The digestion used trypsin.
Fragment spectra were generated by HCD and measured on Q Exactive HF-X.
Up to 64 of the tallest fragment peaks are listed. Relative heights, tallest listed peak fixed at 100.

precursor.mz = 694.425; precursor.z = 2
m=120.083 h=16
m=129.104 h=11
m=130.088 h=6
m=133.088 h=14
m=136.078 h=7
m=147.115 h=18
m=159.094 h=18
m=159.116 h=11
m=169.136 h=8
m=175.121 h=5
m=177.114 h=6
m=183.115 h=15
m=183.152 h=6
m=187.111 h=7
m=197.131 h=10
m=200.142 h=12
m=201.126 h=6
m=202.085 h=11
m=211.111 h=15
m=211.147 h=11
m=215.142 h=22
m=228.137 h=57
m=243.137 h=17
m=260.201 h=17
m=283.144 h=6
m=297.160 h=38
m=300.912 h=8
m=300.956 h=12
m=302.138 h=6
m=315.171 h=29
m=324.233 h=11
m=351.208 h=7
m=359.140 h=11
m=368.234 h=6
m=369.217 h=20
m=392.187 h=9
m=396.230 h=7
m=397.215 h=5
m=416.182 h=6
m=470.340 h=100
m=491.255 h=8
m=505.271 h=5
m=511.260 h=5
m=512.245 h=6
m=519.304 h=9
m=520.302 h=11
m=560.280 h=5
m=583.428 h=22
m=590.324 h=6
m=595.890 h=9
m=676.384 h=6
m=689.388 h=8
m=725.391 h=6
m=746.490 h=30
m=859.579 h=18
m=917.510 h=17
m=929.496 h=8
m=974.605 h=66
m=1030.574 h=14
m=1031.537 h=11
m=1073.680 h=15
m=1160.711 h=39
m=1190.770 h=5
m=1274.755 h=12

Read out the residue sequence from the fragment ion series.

The precursor appears at m/z 694.425 with charge 2+; its neutral mass is 1386.835 Da.

y series, C-terminal residue first, counted from water plus a proton (19.018):
y1 147.115: +128.097 = K
y2 260.201: +113.086 = L/I
y4 470.340: +210.139 = possibly L/I + P
y5 583.428: +113.088 = L/I
y6 746.490: +163.062 = Y
y7 859.579: +113.089 = L/I
y8 974.605: +115.026 = D
y9 1073.680: +99.075 = V
y10 1160.711: +87.031 = S
y11 1274.755: +114.044 = N
From the last y ion to the whole peptide (MH+): 113.09 = L/I

b series from the N-terminal end, starting value H+ (1.007):
b2 228.137: +227.130 = possibly A + R, or L/I + N, or Q + V
b3 315.171: +87.034 = S

Result: LNSVDLYL(210.139 Da)LK, incomplete where a mass is shown. Mass does not tell L from I, so L stands for either.

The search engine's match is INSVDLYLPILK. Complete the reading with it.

- PI: calculated 210.137, observed 210.139
Whole peptide: calculated 1386.812 Da, measured 1386.835.

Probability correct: 99%
Peak annotations:
| m/z | ion |
|---|---|
| 129.104 | y1-H2O |
| 130.088 | y1-NH3 |
| 136.078 | Imm-Y |
| 147.115 | y1 |
| 159.116 | internal SV-CO |
| 183.152 | internal LP-CO |
| 187.111 | internal SV |
| 200.142 | a2 |
| 202.085 | internal NS |
| 211.111 | b2-NH3 |
| 211.147 | internal LP |
| 228.137 | b2 |
| 260.201 | y2 |
| 297.160 | b3-H2O |
| 302.138 | internal SVD |
| 315.171 | b3 |
| 324.233 | internal LPI |
| 392.187 | internal DLY |
| 396.230 | b4-H2O |
| 397.215 | b4-NH3 |
| 416.182 | internal NSVD |
| 470.340 | y4 |
| 491.255 | internal VDLY |
| 505.271 | internal DLYL |
| 511.260 | b5-H2O |
| 512.245 | b5-NH3 |
| 583.428 | y5 |
| 746.490 | y6 |
| 859.579 | y7 |
| 974.605 | y8 |
| 1073.680 | y9 |
| 1160.711 | y10 |
| 1274.755 | y11 |